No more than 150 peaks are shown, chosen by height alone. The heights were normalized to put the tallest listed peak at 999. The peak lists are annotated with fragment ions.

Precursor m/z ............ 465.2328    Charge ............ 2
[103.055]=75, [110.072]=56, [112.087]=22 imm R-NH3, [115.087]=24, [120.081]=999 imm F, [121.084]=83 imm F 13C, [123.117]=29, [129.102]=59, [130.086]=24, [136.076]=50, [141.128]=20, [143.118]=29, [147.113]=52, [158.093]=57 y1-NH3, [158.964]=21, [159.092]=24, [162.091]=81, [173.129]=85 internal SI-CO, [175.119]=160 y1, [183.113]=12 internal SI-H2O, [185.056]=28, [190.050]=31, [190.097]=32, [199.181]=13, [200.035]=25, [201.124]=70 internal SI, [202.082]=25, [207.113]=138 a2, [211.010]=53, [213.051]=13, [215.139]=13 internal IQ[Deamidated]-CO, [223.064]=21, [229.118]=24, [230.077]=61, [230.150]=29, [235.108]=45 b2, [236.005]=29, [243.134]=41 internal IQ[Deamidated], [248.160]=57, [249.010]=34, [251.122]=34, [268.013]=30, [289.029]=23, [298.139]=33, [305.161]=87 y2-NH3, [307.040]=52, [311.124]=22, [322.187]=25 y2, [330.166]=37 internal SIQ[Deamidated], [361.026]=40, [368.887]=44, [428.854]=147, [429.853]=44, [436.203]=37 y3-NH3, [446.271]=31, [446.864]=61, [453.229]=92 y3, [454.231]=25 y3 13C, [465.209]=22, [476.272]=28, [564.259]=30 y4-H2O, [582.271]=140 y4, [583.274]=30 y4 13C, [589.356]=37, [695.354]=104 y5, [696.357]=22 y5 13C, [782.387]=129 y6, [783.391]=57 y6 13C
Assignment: FSIQ[Deamidated]MFR
Reliability: 0.99
Modified residues: deamidation on Q4 | Theoretical neutral mass: 928.4477 Da | Source protein: Uromodulin (Umod, P27590) | Residues: 551-557 | Observed mass: 928.451 Da | Stretches of unproven order: none

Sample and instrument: The sample material stems from Rattus norvegicus. Sample conditions: method: nanoLC-MS/MS, data-dependent acquisition, label-free. Enzymatic digestion was performed using trypsin.